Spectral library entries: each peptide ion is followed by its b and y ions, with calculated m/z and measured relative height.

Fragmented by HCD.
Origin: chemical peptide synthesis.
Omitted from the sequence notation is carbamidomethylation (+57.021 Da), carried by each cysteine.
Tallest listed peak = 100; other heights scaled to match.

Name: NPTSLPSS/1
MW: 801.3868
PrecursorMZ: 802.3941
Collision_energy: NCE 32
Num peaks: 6
212.10 72 b2+
290.13 100 y3+
313.15 30 b3+
400.18 64 b4+
403.22 23 y4+
513.27 30 b5+

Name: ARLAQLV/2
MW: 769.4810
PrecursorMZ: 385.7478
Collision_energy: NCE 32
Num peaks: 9
118.09 27 y1+
206.64 2 b4++
228.15 6 b2+
231.17 10 y2+
270.67 3 b5++
341.23 7 b3+
412.27 29 b4+
540.33 100 b5+
653.41 16 b6+

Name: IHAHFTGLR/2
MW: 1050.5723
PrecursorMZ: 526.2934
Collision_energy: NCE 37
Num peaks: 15
175.12 20 y1+
251.15 78 b2+
288.20 1 y2+
322.19 29 b3+
345.22 6 y3+
365.70 17 y6++
401.22 9 y7++
446.27 17 y4+
459.25 1 b4+
469.75 38 y8++
593.34 43 y5+
730.40 71 y6+
764.38 2 b7+
801.44 100 y7+
938.50 4 y8+